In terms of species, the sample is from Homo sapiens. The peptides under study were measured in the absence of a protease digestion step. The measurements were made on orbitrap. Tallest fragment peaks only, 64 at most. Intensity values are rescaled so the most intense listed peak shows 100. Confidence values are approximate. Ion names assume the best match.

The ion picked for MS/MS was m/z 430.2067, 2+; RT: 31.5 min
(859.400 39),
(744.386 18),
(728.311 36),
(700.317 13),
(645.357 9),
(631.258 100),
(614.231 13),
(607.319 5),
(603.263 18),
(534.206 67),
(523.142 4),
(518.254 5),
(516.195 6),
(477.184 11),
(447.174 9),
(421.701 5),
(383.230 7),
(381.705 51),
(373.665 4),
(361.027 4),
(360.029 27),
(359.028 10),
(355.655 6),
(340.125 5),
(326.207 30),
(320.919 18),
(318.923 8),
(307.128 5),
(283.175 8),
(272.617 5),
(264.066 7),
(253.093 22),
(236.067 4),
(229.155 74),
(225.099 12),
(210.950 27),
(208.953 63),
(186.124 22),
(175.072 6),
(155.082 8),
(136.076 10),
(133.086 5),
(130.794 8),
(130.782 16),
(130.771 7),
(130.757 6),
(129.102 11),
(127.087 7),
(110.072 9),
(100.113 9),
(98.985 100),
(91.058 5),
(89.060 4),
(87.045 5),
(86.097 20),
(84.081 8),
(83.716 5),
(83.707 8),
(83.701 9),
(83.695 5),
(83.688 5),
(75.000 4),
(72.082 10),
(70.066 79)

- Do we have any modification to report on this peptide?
  No, none to report.

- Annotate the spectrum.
  70.066 imm P
86.097 imm L/I
110.072 imm H
127.087 int GP-CO
155.082 int GP
225.099 a2
229.155 y2
253.093 b2
307.128 b6-H2O 2+
326.207 y3
340.125 b3
355.655 b7-H2O 2+
383.230 y4
477.184 b4
516.195 b5-H2O
534.206 b5
603.263 a6
607.319 y6
631.258 b6
700.317 a7
728.311 b7
744.386 y7
859.400 precursor

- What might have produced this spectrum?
  DHSHGPPL - 99%

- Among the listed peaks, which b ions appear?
  b2, b3, b4, b5, b6 and b7.

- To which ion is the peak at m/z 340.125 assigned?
  At m/z 340.125: b3, corresponding to the first 3 residues (DHS), charge 1+.

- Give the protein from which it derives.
  Histidine-rich glycoprotein (HRG, P04196), residues 305 to 312.